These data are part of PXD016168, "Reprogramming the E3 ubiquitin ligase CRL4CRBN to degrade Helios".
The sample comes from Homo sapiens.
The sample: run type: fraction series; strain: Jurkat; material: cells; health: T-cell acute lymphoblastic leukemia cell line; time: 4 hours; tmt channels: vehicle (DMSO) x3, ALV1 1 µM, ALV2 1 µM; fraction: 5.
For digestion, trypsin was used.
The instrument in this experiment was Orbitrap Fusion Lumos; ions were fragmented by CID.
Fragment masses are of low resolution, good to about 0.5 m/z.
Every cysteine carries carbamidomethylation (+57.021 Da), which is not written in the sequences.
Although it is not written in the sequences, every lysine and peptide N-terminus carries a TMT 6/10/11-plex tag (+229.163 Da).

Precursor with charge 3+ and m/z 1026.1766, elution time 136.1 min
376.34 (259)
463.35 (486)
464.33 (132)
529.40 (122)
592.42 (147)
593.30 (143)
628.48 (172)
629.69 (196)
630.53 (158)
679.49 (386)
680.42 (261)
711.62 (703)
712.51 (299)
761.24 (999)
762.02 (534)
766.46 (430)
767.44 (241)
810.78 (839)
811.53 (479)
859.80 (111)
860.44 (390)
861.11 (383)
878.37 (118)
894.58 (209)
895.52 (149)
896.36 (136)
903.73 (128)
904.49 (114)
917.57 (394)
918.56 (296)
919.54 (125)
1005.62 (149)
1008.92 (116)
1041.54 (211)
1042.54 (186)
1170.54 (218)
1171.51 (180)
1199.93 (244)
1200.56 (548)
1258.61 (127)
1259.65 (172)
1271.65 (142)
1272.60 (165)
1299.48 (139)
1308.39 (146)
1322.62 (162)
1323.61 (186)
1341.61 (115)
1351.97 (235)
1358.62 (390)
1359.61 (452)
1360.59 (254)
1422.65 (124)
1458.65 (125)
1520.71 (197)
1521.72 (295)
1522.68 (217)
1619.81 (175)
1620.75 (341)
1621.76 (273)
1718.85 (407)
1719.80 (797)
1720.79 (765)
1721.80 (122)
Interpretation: VTVVCEPEDYVVVSTEM(+15.99)QSSESK (very high, 99%)
Elemental formula: C125[13C]8H216N28[15N]2O48S2
Theoretical neutral mass: 3075.5034 Da
Share of listed intensity explained: 50%
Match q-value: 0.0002
Protein: Bifunctional purine biosynthesis protein ATIC (ATIC, P31939)
Position in protein: 142-164
Annotated peaks:
ion	m/z
y1	376.34
y2	463.35
y2 isotope	464.33
b3	529.40
y3	592.42
b4	628.48
y4	679.49
b10^2	711.62
b11^2	761.24
y5	766.46
y5 isotope	767.44
b12^2	810.78
b13^2	860.44
y6	894.58
y6 isotope	895.52
b14^2	903.73
b6	917.57
b6 isotope	918.56
y7	1041.54
y8	1170.54
y8 isotope	1171.51
b19^2	1199.93
b9	1258.61
y9	1271.65
y10-17	1341.61
y10	1358.62
b11	1520.71
b12	1619.81
b13	1718.85